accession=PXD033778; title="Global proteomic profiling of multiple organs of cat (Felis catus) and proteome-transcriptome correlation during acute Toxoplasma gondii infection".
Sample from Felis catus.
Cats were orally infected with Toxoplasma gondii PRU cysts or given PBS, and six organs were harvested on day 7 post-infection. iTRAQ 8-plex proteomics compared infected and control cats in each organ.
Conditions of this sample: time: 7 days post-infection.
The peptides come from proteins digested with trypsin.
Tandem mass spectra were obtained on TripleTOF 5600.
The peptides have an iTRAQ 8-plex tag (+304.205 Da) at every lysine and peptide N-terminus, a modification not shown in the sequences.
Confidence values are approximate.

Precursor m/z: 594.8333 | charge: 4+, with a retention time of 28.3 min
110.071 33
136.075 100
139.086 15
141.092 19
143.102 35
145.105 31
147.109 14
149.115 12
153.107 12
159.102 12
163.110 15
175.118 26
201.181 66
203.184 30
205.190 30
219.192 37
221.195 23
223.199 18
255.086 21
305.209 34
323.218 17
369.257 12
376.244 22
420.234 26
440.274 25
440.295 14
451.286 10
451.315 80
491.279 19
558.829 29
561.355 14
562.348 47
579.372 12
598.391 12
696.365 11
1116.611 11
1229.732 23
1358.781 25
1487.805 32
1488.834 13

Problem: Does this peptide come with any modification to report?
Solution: None to report.

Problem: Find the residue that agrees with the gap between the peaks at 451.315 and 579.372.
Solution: The separation is 128.057, consistent with glutamine (Q) at residue mass 128.059.

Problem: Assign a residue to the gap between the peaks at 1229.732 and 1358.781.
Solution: That is a gap of 129.049, so it matches glutamate (E) (residue mass 129.043).

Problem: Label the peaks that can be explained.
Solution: {"y1 +K": 451.315, "y2 +Q": 579.372, "b1^2 +K": 369.257, "b4^2 +YSE": 558.829, "b5 +I": 1229.732, "b6 +E": 1358.781, "b7 +E": 1487.805, "y2-NH3": 562.348, "imm(Y)": 136.075, "cleaved tag": 305.209}

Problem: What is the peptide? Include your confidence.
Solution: KYSEIEEFYQK [99%]

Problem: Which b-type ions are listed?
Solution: b1, b4, b5, b6 and b7.

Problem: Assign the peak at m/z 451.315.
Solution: m/z: 451.315 | Ion: y1 | Description: the last residue (K), charge 1+

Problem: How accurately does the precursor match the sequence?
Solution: Using the theoretical m/z of 594.8358, one obtains an error of -4.2 ppm.

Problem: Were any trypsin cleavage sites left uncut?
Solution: Count: 1. Location: after K1.